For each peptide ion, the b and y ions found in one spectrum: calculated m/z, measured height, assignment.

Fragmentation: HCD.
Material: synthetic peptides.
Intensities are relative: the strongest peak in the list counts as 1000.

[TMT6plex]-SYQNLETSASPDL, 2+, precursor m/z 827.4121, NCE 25
344.18/1000 (y3)
1310.64/570 (b10)
431.21/280 (y4)
1223.61/180 (b9)
964.49/170 (b6)
1065.54/110 (b7)
835.45/100 (b5)
1152.57/80 (b8)
247.13/60 (y2)
722.37/50 (b4)
608.32/30 (b3)
690.33/20 (y7)
480.27/10 (b2)
502.25/10 (y5)
589.28/10 (y6)

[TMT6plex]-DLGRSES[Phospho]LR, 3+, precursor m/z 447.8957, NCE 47
345.20/1000 (b1)
175.12/810 (y1)
515.30/320 (b3)
458.28/260 (b2)
288.20/220 (y2)
336.21/190 (b4++)
444.24/130 (b6++)
379.72/40 (b5++)
499.24/20 (y8++)
887.48/10 (b6)

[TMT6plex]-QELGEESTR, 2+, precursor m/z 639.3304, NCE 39
175.12/1000 (y1)
487.27/890 (b2)
363.20/760 (y3)
786.42/730 (b5)
358.23/720 (b1)
492.24/560 (y4)
915.46/500 (b6)
600.36/490 (b3)
791.39/420 (y7)
657.38/380 (b4)
920.43/310 (y8)
678.31/280 (y6)
1002.49/180 (b7)
276.17/150 (y2)
621.28/70 (y5)

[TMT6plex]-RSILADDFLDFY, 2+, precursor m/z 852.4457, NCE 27
688.37/1000 (b10++)
761.91/290 (b11++)
500.78/220 (b7++)
1375.74/130 (b10)
443.27/110 (b6++)
630.86/100 (b9++)
1000.56/90 (b7)
574.32/80 (b8++)
885.54/70 (b6)
1260.71/70 (b9)
329.15/60 (y2)
1147.63/50 (b8)
182.08/20 (y1)
699.47/20 (b4)
704.33/20 (y5)
444.18/10 (y3)
586.39/10 (b3)
770.51/10 (b5)
1522.81/10 (b11)

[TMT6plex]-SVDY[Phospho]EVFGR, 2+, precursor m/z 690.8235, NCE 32
531.30/1000 (b3)
903.37/600 (b5)
850.35/560 (y6)
232.14/540 (y2)
1002.44/490 (b6)
175.12/470 (y1)
379.21/370 (y3)
317.20/350 (b1)
478.28/330 (y4)
416.27/220 (b2)
1149.51/180 (b7)
1206.53/180 (b8)
965.38/160 (y7)
1064.44/150 (y8)
774.33/140 (b4)
607.32/50 (y5)

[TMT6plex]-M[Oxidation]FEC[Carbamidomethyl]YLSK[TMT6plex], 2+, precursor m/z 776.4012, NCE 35
463.31/1000 (y2)
376.28/740 (y1)
576.39/550 (y3)
739.46/420 (y4)
899.49/390 (y5)
377.21/320 (b1)
1175.60/270 (y7)
1028.53/190 (y6)
653.32/80 (b3)
524.27/70 (b2)
813.35/70 (b4)
976.41/50 (b5)
1089.49/40 (b6)

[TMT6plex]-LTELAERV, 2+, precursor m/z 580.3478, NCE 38
573.34/1000 (b3)
686.43/850 (b4)
757.47/810 (b5)
886.51/690 (b6)
817.44/560 (y7)
274.19/520 (y2)
521.81/520 (b7++)
343.25/470 (b1)
587.35/370 (y5)
444.30/170 (b2)
716.39/170 (y6)
118.09/70 (y1)
474.27/70 (y4)
403.23/60 (y3)

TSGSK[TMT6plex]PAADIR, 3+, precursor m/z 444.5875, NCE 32
288.20/1000 (y2)
642.36/880 (y6)
572.34/390 (y9++)
189.09/270 (b2)
175.12/190 (y1)
615.85/170 (y10++)
321.68/150 (y6++)
545.30/150 (y5)
500.31/110 (y7++)
690.40/90 (b5)
474.27/80 (y4)
543.83/60 (y8++)
345.70/30 (b5++)
333.14/20 (b4)
403.23/20 (y3)
858.49/20 (b7)

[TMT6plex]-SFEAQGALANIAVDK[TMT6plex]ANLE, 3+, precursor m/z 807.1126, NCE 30
920.47/1000 (b7)
1088.61/800 (y8)
918.51/500 (y6)
1017.58/400 (y7)
792.41/325 (b5)
803.48/275 (y5)
1033.55/225 (b8)
1104.59/225 (b9)
1218.63/225 (b10)
849.43/200 (b6)
987.56/200 (b15++)
261.14/175 (y2)
664.35/175 (b4)
1023.08/175 (b16++)
593.31/125 (b3)
1315.74/100 (y10)
148.06/75 (y1)
658.37/75 (y10++)
1080.10/75 (b17++)
1201.70/75 (y9)

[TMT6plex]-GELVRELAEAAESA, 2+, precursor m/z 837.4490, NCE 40
613.85/1000 (b9++)
649.37/680 (b10++)
684.89/400 (b11++)
749.41/360 (b12++)
529.32/330 (b3)
628.39/300 (b4)
177.09/290 (y2)
416.23/230 (b2)
549.33/180 (b8++)
1226.69/170 (b9)
513.81/90 (b7++)
792.93/90 (b13++)
1297.73/80 (b10)
287.19/70 (b1)
1258.66/50 (y12)
1368.77/50 (b11)
1097.65/40 (b8)
913.53/30 (b6)
1145.58/30 (y11)
1026.61/20 (b7)
1046.51/20 (y10)
1497.81/20 (b12)

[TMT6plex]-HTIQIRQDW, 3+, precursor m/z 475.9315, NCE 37
367.23/1000 (b1)
468.28/850 (b2)
845.43/840 (y6)
717.37/460 (y5)
184.12/240 (b1++)
604.28/220 (y4)
611.35/220 (b8++)
234.64/200 (b2++)
581.36/190 (b3)
709.42/120 (b4)
205.10/100 (y1)
958.51/90 (y7)
489.81/70 (b6++)
355.21/60 (b4++)
320.12/50 (y2)
291.18/20 (b3++)

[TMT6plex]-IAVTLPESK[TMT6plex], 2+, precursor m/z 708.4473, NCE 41
414.29/1000 (b2)
689.40/850 (y4)
343.25/770 (b1)
513.36/550 (b3)
614.41/510 (b4)
463.31/410 (y2)
376.28/210 (y1)
727.49/110 (b5)
802.49/110 (y5)
903.53/90 (y6)
592.35/70 (y3)
1073.64/40 (y8)
1002.60/30 (y7)

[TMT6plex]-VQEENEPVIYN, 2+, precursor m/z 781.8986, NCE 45
329.24/1000 (b1)
829.43/990 (b5)
715.38/850 (b4)
586.34/810 (b3)
958.47/810 (b6)
457.30/800 (b2)
133.06/490 (y1)
296.12/280 (y2)
1055.52/170 (b7)
1154.59/20 (b8)

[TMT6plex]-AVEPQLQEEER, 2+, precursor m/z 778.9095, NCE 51
301.21/1000 (b1)
529.32/650 (b3)
175.12/520 (y1)
400.28/450 (b2)
304.16/270 (y2)
754.43/100 (b5)
433.20/80 (y3)
626.37/70 (b4)
1028.50/40 (y8)
562.25/30 (y4)
690.31/20 (y5)
579.28/10 (y9++)
803.39/10 (y6)